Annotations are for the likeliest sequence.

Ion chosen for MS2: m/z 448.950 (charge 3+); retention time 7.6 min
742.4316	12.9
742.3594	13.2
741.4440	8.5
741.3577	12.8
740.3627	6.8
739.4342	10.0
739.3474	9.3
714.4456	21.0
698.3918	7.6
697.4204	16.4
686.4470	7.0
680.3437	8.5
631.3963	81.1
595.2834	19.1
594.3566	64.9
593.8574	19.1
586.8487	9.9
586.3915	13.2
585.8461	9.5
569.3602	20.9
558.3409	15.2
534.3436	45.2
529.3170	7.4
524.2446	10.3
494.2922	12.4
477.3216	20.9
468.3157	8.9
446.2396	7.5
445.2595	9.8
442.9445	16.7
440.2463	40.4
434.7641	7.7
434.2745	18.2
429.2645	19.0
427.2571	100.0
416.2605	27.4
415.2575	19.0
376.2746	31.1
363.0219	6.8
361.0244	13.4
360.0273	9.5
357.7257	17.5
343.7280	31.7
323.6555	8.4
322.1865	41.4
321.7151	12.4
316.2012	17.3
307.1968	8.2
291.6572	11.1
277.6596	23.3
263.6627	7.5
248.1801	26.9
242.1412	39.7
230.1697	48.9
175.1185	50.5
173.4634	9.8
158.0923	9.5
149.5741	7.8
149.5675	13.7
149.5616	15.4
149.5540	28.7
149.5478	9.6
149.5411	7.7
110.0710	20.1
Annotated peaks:
376.2746  y_1 +K(tmt)
477.3216  y_2 +T
534.3436  y_3 +G
631.3963  y_4 +P
316.2012  y_4²⁺
586.3915  b_3 +(tmt)-RVT
714.4456  b_4 +Q
357.7257  b_4²⁺
434.7641  b_6²⁺ +PG
307.1968  y_4-H2O²⁺
741.4440  y_5-H2O
742.4316  y_5-NH3
468.3157  b_2-NH3
569.3602  b_3-NH3
697.4204  b_4-NH3
686.4470  a_4
442.9445  parent-H2O³⁺
230.1697  intact tag
Leading candidate: (tmt)-RVTQPGTK(tmt) - 99%
Elemental formula: C53[13C]8H107N15[15N]2O16
Theoretical neutral mass: 1343.8291 Da
Explained intensity: 31%
Species: Chaetomium thermophilum
Stretches of unproven order: R1-T3

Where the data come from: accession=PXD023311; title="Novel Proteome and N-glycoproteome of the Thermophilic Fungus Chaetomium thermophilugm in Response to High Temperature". Source organism: Thermochaetoides thermophila. Sample conditions: strain: CGMCC 3.17990; material: mycelium; medium: CCM medium; time: 3 days growth; temperature: 30, 50 and 55 °C mixed in one TMT set; fraction: 8. Proteolysis: trypsin. These are HCD spectra acquired on Q Exactive Plus.